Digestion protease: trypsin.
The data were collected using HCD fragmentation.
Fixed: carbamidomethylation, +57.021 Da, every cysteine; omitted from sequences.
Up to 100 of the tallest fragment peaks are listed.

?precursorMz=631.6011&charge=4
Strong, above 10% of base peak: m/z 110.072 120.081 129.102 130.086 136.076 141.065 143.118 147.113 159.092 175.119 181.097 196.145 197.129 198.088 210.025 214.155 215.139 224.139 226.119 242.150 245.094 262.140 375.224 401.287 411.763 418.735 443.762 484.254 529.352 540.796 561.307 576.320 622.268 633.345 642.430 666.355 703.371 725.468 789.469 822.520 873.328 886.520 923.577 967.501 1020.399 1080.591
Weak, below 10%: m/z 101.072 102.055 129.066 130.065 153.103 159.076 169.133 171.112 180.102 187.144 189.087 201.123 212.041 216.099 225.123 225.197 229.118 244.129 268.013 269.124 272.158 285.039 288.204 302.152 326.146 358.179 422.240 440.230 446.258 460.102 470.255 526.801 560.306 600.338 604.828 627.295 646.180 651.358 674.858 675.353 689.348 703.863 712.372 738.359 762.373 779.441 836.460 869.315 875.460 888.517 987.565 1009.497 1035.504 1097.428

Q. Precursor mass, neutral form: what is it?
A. 2522.375 Da. Working: subtract the proton mass 1.00728 from the m/z, then multiply by 4.

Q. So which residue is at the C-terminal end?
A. R (arginine).

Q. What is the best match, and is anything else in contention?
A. KTLADHLGMIAGGTGITPM(ox)LQLIR
Estimated confidence: secure

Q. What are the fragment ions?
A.
101.07,immonium Q
110.07,immonium H
175.12,y1
198.09,int(GGT-18)
216.10,int(GGT)
242.15,int(IAG)
288.20,y2
302.15,int(LGM)
358.18,int(PM(ox)L)
401.29,y3
411.76,y7-64^2
418.74,b8^2
443.76,y7^2
484.25,b9^2
529.35,y4
540.80,b10^2
576.32,b11^2
604.83,b12^2
633.35,b13^2
642.43,y5
666.36,b6
674.86,b14-18^2
675.35,b14-17^2
703.37,b15-18^2
703.86,b15-17^2
712.37,b15^2
725.47,y6-64
779.44,b7
789.47,y6
822.52,y7-64
836.46,b8
886.52,y7
967.50,b9
987.57,y8
1080.59,b10

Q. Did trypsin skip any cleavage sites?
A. Cleavage was missed after K1, for a total of 1.

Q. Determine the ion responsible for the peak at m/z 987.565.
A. That peak, m/z 987.565, is y8: the last 8 residues (TPMLQLIR), charge 1+.

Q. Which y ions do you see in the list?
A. y1, y2, y3, y4, y5, y6, y7 and y8.

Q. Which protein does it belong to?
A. NADH-cytochrome b5 reductase 2 (CYB5R2, Q6BCY4), residues 144 to 167.